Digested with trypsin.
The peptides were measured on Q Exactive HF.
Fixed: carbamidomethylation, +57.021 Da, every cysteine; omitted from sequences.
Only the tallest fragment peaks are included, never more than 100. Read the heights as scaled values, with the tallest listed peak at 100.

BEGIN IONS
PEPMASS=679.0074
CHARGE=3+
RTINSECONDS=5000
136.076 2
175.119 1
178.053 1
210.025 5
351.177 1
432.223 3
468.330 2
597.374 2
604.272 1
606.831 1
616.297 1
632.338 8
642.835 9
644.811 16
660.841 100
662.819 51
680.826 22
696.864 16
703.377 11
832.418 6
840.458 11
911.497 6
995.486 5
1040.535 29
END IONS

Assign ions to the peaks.
175.119 is y1 +R | 432.223 is y4 +AAD | 632.338 is y6 +SL | 703.377 is y7 +A | 832.418 is y8 +E | 995.486 is y9 +Y | 468.330 is b4 | 597.374 is b5 +E | 840.458 is b7 +QD | 911.497 is b8 +A | 1040.535 is b9 +E | 136.076 is immonium Y

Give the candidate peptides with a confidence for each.
1) RLVVEQDAEYEASLAADR, probability 0.99

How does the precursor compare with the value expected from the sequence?
Calculated m/z: 679.0079; error: -0.7 ppm.

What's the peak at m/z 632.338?
The ion observed at m/z 632.338 is y6. It represents the last 6 residues (SLAADR), charge 1+.

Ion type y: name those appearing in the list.
y1, y4, y6, y7, y8 and y9.

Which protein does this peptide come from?
UBX domain-containing protein (CHLRE_03g200100v5, A0A2K3DZI1), residues 354 to 371.